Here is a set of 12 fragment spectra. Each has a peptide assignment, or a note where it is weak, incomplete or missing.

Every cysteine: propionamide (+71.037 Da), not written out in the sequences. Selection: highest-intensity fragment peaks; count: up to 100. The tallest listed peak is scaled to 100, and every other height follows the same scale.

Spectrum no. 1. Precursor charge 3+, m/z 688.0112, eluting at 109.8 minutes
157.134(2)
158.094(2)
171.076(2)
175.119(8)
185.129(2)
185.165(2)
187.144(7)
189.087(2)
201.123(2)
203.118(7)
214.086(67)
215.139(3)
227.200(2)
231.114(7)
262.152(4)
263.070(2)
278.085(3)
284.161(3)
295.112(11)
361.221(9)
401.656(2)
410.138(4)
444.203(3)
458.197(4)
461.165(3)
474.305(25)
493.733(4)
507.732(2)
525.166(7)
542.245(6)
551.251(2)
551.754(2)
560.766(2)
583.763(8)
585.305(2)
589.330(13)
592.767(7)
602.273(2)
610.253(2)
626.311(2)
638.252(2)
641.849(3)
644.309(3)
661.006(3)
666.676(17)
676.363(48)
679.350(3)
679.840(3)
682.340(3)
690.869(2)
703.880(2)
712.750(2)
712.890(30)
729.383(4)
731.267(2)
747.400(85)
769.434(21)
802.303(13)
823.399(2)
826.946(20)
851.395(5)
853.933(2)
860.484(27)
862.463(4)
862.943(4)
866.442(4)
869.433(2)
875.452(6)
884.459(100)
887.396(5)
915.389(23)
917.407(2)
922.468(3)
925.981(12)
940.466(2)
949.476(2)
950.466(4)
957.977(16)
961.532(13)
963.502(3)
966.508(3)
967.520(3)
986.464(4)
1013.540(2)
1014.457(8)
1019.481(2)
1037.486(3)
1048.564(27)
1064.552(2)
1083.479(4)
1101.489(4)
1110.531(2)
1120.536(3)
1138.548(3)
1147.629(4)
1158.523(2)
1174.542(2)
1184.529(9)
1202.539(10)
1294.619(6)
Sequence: unassigned
Precursor neutral mass: 2061.012 Da

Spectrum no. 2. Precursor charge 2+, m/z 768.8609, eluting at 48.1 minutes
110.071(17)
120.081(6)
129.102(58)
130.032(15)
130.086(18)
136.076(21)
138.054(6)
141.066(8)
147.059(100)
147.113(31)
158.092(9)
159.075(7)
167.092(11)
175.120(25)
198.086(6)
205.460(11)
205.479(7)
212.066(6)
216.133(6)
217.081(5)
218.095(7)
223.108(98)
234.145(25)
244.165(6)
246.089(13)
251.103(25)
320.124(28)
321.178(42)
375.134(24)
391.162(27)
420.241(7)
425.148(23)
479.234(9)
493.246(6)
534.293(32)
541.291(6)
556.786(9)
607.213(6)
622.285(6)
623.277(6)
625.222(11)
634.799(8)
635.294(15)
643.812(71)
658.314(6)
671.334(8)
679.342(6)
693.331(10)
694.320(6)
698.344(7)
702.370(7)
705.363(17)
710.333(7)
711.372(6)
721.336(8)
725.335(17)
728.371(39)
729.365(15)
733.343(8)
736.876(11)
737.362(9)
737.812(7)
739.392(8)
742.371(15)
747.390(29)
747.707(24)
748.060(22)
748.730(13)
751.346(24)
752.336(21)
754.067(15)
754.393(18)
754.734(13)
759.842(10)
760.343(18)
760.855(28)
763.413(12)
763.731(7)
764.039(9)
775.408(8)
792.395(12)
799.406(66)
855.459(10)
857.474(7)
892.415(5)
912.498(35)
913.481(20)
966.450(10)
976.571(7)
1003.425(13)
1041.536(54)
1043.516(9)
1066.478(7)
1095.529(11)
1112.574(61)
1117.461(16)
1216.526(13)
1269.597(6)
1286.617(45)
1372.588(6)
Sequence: no reliable match
Precursor neutral mass: 1535.707 Da

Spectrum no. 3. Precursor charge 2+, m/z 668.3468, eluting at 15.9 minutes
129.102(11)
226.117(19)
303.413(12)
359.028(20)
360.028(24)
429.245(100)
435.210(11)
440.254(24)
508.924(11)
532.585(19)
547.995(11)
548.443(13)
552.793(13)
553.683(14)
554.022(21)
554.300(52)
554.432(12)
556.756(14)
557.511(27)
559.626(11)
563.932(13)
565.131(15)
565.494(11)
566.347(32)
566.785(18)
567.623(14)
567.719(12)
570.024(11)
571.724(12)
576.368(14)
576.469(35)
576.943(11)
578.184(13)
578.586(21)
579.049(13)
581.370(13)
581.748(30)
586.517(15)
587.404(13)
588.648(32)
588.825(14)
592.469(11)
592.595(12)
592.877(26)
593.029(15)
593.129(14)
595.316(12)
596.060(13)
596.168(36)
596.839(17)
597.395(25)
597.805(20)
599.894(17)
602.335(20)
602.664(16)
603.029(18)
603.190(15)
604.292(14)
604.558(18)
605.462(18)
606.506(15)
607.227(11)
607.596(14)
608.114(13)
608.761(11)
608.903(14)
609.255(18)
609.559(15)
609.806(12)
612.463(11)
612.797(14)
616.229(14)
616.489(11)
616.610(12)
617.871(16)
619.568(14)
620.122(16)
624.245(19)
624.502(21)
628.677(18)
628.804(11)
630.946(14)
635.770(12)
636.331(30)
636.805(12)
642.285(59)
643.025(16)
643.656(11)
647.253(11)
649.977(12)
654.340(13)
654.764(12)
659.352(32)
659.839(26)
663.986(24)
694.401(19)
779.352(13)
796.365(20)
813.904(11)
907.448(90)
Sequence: GGR(+28.03)GGGGDHKPQGK, 35% / something unlisted, 65%
Precursor neutral mass: 1334.679 Da
What each peak is:
  129.102 y1-H2O
  429.245 y4
  566.785 b12^2
  659.839 parent-NH3^2
  694.401 y6
  779.352 b9
  907.448 b10

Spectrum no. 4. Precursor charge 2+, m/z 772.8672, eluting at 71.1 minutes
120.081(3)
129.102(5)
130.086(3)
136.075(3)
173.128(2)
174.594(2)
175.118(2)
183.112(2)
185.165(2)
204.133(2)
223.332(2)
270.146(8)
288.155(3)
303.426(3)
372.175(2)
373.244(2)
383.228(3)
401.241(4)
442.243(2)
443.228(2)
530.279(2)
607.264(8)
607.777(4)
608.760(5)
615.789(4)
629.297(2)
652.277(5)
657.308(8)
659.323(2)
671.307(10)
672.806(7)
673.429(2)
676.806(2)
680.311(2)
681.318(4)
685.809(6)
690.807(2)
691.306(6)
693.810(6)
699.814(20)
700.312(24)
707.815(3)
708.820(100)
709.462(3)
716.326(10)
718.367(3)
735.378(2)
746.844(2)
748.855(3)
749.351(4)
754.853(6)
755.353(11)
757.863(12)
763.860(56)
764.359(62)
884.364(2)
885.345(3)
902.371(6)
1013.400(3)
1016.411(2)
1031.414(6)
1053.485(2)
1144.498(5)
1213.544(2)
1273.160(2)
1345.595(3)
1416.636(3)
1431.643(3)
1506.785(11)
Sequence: ISSLLEEQFQQGK, carrying a calcium ion in place of two protons (+37.947 Da) at an undetermined site, 90%
Precursor neutral mass: 1543.720 Da
What each peak is:
  120.081 immonium F
  129.102 y1-H2O
  130.086 y1-NH3
  173.128 a2
  183.112 b2-H2O
  204.133 y2
  270.146 b3-H2O
  288.155 b3
  373.244 a4
  383.228 b4-H2O
  401.241 b4
  442.243 y4-H2O
  443.228 y4-NH3
  629.297 y10^2
  672.806 y11^2
  707.815 y12-NH3^2
  716.326 y12^2
  735.378 y6
  763.860 parent-H2O^2
  764.359 parent-NH3^2
  884.364 y7-H2O
  885.345 y7-NH3
  902.371 y7
  1013.400 y8-H2O
  1031.414 y8
  1144.498 y9
  1213.544 b10
  1431.643 y12

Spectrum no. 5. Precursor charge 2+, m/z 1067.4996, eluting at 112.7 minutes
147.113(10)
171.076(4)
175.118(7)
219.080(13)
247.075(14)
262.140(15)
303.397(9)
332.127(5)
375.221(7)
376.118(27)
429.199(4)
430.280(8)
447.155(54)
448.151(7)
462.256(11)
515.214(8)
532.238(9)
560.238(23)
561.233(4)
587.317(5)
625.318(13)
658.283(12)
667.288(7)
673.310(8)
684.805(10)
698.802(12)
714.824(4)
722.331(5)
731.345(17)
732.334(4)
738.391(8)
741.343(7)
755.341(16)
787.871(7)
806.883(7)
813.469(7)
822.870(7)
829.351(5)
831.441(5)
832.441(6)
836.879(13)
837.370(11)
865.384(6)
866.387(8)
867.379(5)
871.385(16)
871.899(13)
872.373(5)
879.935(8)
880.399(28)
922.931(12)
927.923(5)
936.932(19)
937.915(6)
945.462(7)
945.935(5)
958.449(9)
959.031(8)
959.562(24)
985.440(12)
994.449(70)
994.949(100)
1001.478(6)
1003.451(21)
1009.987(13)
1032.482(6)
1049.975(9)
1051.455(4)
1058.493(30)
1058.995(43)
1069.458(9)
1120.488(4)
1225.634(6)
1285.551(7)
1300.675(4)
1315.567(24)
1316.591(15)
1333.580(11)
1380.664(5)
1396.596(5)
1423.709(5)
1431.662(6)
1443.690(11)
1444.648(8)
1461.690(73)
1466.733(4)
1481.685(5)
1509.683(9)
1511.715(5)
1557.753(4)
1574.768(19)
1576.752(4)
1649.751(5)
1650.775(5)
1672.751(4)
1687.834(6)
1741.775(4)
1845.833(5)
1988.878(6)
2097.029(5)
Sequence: no reliable match
Precursor neutral mass: 2132.985 Da

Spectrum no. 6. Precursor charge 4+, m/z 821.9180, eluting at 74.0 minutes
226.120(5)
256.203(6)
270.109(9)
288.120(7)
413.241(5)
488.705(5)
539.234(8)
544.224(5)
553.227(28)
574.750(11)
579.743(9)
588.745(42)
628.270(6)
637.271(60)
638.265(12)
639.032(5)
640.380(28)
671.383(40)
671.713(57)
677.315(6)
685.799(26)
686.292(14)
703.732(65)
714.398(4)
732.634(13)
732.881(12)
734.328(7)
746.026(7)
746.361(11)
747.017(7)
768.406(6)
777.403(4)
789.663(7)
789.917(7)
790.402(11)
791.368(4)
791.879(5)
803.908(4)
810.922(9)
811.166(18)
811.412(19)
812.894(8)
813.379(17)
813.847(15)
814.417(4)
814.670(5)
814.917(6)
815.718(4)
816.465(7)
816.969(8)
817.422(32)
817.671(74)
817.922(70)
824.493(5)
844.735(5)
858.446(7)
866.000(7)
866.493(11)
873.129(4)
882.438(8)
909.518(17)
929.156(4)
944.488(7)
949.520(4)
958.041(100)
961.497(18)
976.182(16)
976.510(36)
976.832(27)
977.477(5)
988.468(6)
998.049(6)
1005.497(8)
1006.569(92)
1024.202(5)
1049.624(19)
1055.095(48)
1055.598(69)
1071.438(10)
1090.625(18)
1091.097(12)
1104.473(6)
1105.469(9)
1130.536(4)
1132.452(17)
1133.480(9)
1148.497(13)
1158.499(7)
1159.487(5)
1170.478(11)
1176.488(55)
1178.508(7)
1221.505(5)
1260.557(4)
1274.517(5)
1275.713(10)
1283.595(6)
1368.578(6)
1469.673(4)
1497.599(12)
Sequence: ESAAPAAAPTAEAPPPSVVTRPEPQALPSPAIR plus a calcium ion in place of two protons (+37.947 Da), site not determined, 40% / something unlisted, 60%
Precursor neutral mass: 3283.643 Da
What each peak is:
  226.120 int. PQ
  270.109 b3-H2O
  288.120 b3
  639.032 y18^3
  640.380 y6
  671.383 y19^3
  671.713 y19^3 isotope
  703.732 y20^3
  789.663 y32^4
  789.917 y32^4 isotope
  816.465 y15^2
  816.969 y15^2 isotope
  817.422 parent-H2O^4
  817.671 parent-NH3^4
  817.922 parent-NH3^4 isotope
  824.493 y8
  866.000 y16^2
  909.518 y17^2
  949.520 y18-NH3^2
  958.041 y18^2
  976.182 y29^3
  976.510 y29^3 isotope
  998.049 y19-NH3^2
  1005.497 b21^2
  1006.569 y19^2
  1049.624 y10
  1055.095 y20^2
  1055.598 y20^2 isotope
  1090.625 y21^2
  1148.497 a13
  1176.488 b13
  1275.713 y12

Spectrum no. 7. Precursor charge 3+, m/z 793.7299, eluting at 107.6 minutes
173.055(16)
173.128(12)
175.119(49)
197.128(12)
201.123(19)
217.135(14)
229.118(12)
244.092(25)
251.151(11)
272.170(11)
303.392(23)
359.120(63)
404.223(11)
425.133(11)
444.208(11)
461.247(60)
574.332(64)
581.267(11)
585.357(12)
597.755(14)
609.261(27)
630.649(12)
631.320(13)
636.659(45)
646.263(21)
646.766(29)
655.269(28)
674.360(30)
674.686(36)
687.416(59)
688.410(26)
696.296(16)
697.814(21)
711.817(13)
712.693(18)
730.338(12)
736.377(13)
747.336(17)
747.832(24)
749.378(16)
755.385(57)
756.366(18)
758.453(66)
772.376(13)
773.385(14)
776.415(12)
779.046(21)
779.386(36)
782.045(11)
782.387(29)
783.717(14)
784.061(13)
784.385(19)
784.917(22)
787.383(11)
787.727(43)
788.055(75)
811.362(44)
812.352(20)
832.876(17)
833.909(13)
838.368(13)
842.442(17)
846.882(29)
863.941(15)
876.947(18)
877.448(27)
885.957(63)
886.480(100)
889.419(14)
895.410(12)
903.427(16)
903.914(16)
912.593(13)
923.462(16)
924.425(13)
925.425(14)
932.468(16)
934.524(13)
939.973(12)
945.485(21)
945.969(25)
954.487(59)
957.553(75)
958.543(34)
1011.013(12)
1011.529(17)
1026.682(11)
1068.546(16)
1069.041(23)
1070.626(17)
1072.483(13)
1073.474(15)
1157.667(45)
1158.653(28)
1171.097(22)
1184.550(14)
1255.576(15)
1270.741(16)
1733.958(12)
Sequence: DGADIHSDLFISIAQALLGGTAR and a calcium ion in place of two protons (+37.947 Da), position not fixed by the fragments, 90%
Precursor neutral mass: 2378.168 Da
What each peak is:
  173.055 b2
  173.128 int. IS-CO
  175.119 y1
  201.123 int. IS
  229.118 int. DI
  244.092 b3
  251.151 int. IH
  359.120 b4
  404.223 y4
  425.133 b8^2
  461.247 y5
  574.332 y6
  581.267 a6
  609.261 b6
  646.263 b12-H2O^2
  646.766 b12-H2O^2 isotope
  655.269 b12^2
  687.416 y7
  696.296 b7
  711.817 b13^2
  712.693 y20^3
  736.377 y21^3
  747.336 b14^2
  747.832 b14^2 isotope
  755.385 y22^3
  758.453 y8
  787.727 parent-H2O^3
  788.055 parent-NH3^3
  811.362 b15^2
  838.368 b16-NH3^2
  842.442 y16^2
  846.882 b16^2
  876.947 y17-H2O^2
  877.448 y17-NH3^2
  885.957 y17^2
  903.427 b17^2
  945.485 y18-H2O^2
  945.969 y18-NH3^2
  954.487 y18^2
  957.553 y10
  1011.013 y19^2
  1068.546 y20^2
  1069.041 y20^2 isotope
  1070.626 y11
  1157.667 y12
  1270.741 y13

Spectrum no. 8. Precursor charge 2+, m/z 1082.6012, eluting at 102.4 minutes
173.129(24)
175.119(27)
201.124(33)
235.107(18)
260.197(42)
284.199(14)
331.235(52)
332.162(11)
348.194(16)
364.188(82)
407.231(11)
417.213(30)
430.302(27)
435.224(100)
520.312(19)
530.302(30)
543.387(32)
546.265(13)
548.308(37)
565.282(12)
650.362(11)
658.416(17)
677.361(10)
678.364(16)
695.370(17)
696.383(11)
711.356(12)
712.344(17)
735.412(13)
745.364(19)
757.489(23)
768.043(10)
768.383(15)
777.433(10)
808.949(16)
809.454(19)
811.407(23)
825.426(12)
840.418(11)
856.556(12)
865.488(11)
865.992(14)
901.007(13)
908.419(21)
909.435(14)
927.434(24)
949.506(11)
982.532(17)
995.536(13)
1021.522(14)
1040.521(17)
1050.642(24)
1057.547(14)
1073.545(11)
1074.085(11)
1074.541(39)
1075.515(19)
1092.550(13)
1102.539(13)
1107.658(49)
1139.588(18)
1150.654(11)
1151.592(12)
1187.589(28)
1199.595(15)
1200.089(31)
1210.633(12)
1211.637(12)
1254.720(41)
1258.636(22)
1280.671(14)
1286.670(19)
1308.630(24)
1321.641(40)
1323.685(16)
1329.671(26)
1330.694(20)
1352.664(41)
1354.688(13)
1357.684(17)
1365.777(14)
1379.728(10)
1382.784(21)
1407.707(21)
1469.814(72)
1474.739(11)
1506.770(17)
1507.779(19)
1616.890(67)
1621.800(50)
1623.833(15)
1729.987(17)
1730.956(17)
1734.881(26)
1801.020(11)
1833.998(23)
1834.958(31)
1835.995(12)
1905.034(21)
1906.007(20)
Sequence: none found
Precursor neutral mass: 2163.188 Da

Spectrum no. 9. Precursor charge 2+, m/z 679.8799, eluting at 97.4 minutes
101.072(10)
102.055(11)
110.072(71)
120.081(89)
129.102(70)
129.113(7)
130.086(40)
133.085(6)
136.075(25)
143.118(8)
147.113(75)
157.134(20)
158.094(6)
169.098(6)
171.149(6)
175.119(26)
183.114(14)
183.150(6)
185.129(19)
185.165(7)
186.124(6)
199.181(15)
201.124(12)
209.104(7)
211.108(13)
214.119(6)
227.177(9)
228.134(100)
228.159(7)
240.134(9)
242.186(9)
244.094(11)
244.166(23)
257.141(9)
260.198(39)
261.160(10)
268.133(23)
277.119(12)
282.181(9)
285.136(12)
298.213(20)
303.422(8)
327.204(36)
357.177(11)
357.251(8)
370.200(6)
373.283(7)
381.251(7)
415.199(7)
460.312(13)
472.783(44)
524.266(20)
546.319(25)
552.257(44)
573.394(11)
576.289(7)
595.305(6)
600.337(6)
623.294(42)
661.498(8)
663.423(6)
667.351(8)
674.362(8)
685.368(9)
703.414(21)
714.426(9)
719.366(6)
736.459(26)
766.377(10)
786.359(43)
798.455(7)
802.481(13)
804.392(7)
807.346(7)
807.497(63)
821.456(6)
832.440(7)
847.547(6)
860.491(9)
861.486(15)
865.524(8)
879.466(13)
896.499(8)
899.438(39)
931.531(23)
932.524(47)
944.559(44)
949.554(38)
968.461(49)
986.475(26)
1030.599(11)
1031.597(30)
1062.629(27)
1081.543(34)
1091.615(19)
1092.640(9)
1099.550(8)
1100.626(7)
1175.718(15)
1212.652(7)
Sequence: AD(-18.01)VFHAYLSLLK, 85% / something unlisted, 15%
Formula: C66H99N15O16
Theoretical neutral mass: 1357.7394 Da
Error: +4.3 ppm
Precursor neutral mass: 1357.745 Da
What each peak is:
  110.072 immonium H
  120.081 immonium F
  129.102 y1-H2O
  130.086 y1-NH3
  136.075 immonium Y
  147.113 y1
  183.114 int. LS-H2O
  199.181 int. LL-CO
  201.124 int. LS
  209.104 int. HA
  227.177 int. LL
  240.134 a3
  242.186 y2-H2O
  257.141 int. FH-CO
  260.198 y2
  268.133 b3
  285.136 int. FH
  373.283 y3
  415.199 b4
  460.312 y4
  472.783 y8^2
  524.266 a5
  546.319 y9^2
  552.257 b5
  573.394 y5
  623.294 b6
  736.459 y6
  786.359 b7
  807.497 y7
  899.438 b8
  944.559 y8
  968.461 b9-H2O
  986.475 b9
  1081.543 b10-H2O
  1091.615 y9
  1099.550 b10
  1212.652 b11

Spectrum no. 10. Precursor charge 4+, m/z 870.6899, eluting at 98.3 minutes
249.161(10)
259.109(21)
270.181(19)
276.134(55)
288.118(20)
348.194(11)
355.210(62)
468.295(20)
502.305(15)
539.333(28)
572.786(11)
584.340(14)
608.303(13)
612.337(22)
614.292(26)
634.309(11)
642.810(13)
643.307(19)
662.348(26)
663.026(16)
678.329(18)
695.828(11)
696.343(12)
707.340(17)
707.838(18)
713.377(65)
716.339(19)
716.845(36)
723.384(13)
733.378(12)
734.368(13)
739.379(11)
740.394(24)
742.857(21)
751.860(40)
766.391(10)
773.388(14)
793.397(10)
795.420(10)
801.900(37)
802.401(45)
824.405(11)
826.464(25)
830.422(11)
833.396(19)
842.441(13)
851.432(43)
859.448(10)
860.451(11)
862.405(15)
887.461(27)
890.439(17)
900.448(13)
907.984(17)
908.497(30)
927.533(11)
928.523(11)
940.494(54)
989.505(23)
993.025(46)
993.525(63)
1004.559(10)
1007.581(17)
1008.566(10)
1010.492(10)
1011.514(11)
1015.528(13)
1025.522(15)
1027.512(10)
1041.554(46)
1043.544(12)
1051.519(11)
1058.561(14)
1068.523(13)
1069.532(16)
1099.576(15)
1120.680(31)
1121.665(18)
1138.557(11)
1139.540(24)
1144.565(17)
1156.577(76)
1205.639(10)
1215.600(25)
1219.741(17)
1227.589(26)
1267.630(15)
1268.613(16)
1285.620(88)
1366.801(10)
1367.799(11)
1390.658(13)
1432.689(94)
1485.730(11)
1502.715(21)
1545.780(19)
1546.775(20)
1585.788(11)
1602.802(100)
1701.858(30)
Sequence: FQS(+27.99)AAIGALQEASEAYLVGLFEDTNLCAIHAK, 80% / something unlisted, 20%
Precursor neutral mass: 3478.730 Da
What each peak is:
  259.109 b2-NH3
  270.181 int. LVG
  276.134 b2
  288.118 int. EAS
  348.194 int. AYL
  355.210 y3
  468.295 y4
  539.333 y5
  634.309 y11-H2O^2
  643.307 y11^2
  696.343 y6-NH3
  707.838 y12-H2O^2
  713.377 y6
  716.845 y12^2
  773.388 y13^2
  793.397 y14-NH3^2
  801.900 y14^2
  802.401 y14^2 isotope
  826.464 y7
  842.441 y15-H2O^2
  851.432 y15^2
  887.461 b9
  907.984 y16^2
  940.494 y8
  989.505 y17^2
  1015.528 b10
  1041.554 y9
  1138.557 y10-H2O
  1139.540 y10-NH3
  1144.565 b11
  1156.577 y10
  1215.600 b12
  1267.630 y11-H2O
  1268.613 y11-NH3
  1285.620 y11
  1432.689 y12
  1502.715 b15
  1545.780 y13
  1546.775 y13 isotope
  1585.788 y14-NH3
  1602.802 y14
  1701.858 y15

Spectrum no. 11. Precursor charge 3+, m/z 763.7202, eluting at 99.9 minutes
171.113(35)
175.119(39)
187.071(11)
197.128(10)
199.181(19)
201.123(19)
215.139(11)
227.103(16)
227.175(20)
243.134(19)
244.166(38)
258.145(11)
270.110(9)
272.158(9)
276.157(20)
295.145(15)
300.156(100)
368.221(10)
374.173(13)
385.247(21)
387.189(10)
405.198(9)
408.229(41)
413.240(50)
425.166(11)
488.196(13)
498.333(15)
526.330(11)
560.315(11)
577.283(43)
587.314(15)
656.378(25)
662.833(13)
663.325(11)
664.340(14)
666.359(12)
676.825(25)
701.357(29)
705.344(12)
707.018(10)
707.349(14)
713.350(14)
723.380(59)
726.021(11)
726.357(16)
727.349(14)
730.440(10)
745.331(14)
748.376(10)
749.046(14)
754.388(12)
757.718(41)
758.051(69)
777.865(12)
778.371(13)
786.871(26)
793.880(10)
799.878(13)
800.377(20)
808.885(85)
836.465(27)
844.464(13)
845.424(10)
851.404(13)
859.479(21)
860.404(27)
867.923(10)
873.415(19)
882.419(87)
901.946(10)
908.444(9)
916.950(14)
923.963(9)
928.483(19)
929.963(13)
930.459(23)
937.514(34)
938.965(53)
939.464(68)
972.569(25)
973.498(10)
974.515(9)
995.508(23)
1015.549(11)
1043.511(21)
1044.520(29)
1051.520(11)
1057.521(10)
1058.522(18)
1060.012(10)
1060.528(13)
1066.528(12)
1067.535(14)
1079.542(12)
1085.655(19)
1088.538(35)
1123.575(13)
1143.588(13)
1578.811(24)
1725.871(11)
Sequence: LGELLFPSSLAGETLGSFSGLR with a calcium ion in place of two protons (+37.947 Da) (unlocalised), 90%
Precursor neutral mass: 2288.139 Da
What each peak is:
  171.113 b2
  175.119 y1
  187.071 int. GE
  197.128 int. TL-H2O
  199.181 int. LL-CO
  201.123 int. SL
  215.139 int. TL
  227.175 int. LL
  243.134 int. EL
  258.145 int. LGS
  272.158 a3
  300.156 b3
  385.247 a4
  413.240 b4
  498.333 a5
  526.330 b5
  666.359 y6
  707.018 y20^3
  707.349 y20^3 isotope
  723.380 y7
  726.021 y21^3
  726.357 y21^3 isotope
  757.718 parent-H2O^3
  758.051 parent-NH3^3
  799.878 y16-H2O^2
  800.377 y16-NH3^2
  808.885 y16^2
  836.465 y8
  873.415 y17-H2O^2
  882.419 y17^2
  929.963 y18-H2O^2
  930.459 y18-H2O^2 isotope
  937.514 y9
  938.965 y18^2
  939.464 y18^2 isotope
  995.508 y19^2
  1051.520 y20-NH3^2
  1088.538 y21^2

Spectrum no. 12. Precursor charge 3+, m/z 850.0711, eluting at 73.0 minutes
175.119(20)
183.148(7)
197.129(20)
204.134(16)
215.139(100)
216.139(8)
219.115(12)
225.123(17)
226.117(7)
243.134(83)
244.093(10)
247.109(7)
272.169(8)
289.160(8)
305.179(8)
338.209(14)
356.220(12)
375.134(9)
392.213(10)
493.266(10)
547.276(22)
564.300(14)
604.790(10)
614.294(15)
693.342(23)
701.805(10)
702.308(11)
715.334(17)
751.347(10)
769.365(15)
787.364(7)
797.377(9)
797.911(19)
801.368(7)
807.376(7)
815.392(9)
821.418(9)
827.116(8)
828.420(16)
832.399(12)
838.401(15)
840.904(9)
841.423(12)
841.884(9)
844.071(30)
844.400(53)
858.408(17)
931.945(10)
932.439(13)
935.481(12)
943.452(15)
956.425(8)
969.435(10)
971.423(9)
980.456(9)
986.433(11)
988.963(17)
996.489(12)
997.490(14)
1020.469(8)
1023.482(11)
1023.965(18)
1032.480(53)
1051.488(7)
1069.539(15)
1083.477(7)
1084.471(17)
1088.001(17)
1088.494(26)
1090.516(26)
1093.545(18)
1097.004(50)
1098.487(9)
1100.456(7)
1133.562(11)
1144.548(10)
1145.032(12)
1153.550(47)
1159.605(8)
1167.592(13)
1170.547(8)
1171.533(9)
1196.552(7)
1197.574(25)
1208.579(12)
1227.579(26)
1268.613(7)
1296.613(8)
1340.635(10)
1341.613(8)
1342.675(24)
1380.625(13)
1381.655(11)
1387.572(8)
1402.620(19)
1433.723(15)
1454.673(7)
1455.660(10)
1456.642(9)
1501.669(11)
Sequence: ELLESNFTLVGDDGTNKEATSTGK, carrying a sodium ion in place of a proton (+21.982 Da) at an undetermined site, 90%
Precursor neutral mass: 2547.191 Da
What each peak is:
  204.134 y2
  215.139 a2
  225.123 b2-H2O
  243.134 b2
  305.179 y3
  338.209 b3-H2O
  356.220 b3
  392.213 y4
  493.266 y5
  547.276 y11^2
  564.300 y6
  604.790 y12^2
  693.342 y7
  701.805 y14^2
  702.308 y14^2 isotope
  751.347 y15^2
  769.365 y22^3
  815.392 b7-H2O
  844.071 parent-H2O^3
  844.400 parent-NH3^3
  858.408 y17^2
  931.945 y18^2
  932.439 y18^2 isotope
  935.481 y9
  980.456 y19-NH3^2
  988.963 y19^2
  1023.482 y20-H2O^2
  1023.965 y20-NH3^2
  1032.480 y20^2
  1088.001 y21-H2O^2
  1088.494 y21-NH3^2
  1093.545 y11
  1097.004 y21^2
  1144.548 y22-H2O^2
  1145.032 y22-NH3^2
  1153.550 y22^2
  1208.579 y12
  1340.635 b12
  1402.620 y14
  1455.660 b13
  1501.669 y15

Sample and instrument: organism=Homo sapiens. The sample: material: anti-Flag immunoprecipitate from whole-cell lysate; extract: Flag affinity pull-down, SDS-PAGE gel bands. The proteins were cleaved with trypsin. Fragment spectra were generated by HCD and measured on Q Exactive HF.